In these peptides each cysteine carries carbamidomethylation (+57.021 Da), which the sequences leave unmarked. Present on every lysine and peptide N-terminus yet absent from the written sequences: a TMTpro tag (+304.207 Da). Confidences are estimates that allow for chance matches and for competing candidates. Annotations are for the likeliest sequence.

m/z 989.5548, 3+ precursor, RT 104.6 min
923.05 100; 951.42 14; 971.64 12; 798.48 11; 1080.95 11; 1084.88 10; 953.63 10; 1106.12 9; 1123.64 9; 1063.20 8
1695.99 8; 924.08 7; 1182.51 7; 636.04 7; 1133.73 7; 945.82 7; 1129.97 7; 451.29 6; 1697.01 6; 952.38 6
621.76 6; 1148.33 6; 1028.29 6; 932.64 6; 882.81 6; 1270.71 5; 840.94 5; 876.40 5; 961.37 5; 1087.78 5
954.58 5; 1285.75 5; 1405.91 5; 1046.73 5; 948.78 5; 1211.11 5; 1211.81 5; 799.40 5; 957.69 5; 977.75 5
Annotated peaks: 971.64 -> b15 2+, 1084.88 -> b17 2+, 636.04 -> b9 2+, 1133.73 -> b8, 1028.29 -> b16 2+, 1270.71 -> b9, 840.94 -> b13 2+
Peptide: QGGLLVNFHPSILTCLLPQ(deam)LTSPR
Confidence: 40%
Runners-up: QGGLLVNFHPSILTCLLPQLTSPR isolated at M+1 [20%]; none of these [40%]
Neutral mass: 2965.643 Da

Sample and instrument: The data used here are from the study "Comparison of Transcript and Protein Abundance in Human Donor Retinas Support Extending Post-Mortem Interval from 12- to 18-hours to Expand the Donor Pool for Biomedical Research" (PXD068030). The biological source of the sample is Homo sapiens. The study tested whether extending the post-mortem interval from 12 to 18 hours changes transcript and protein abundance in human donor retinas. Paired eyes from 7 donors were used: the right eye retina was preserved at 12 hours and the left eye at 18 hours. Proteins were measured by TMTpro 16-plex quantitative proteomics, with all samples in one multiplex split into high-pH fractions. Sample conditions: material: retina (macular punch inferior to fovea); mixed in multiplex: post-mortem interval 12 h and 18 h, 7 donors; fraction: high pH fraction 40% acetonitrile. Digestion enzyme: trypsin. The mass spectrometer used was Orbitrap Eclipse, with CID as the fragmentation method. Fragment masses are of low resolution, good to about 0.5 m/z.